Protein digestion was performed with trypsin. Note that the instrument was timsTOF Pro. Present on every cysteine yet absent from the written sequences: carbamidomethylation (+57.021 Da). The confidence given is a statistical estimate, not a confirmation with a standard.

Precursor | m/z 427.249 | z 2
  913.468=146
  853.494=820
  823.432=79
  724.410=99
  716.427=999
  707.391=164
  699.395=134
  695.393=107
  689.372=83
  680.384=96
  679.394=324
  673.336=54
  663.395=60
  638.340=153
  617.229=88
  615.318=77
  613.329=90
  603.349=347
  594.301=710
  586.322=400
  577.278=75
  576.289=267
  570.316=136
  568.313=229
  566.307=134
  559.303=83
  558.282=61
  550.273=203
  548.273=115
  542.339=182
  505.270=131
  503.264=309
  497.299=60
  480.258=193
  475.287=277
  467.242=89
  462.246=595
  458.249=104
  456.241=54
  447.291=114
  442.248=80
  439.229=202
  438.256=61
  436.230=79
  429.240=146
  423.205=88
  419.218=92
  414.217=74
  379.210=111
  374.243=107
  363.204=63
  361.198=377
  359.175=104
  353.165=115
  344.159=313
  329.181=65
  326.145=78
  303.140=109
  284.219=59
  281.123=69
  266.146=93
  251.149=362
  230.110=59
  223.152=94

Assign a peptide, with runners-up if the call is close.
HLQTNLK
Est. probability: 0.99

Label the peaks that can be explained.
y6 at 716.427 | precursor at 853.494 | b5 at 594.301 | b4-H2O at 462.246 | y5-NH3 at 586.322 | b3-H2O at 361.198 | b2 at 251.149 | y5 at 603.349 | a6 at 679.394 | int(QTN) at 344.159 | y4 at 475.287 | b5-H2O at 576.289 | b4 at 480.258 | b6 at 707.391 | a5 at 566.307 | y6-NH3 at 699.395 | b3 at 379.210 | y3 at 374.243 | a2 at 223.152 | b6-H2O at 689.372 | int(QTN-H2O) at 326.145 | b5-NH3 at 577.278 | int(TNL) at 329.181

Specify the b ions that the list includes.
b2, b3, b4, b5 and b6.

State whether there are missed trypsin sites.
Zero missed sites.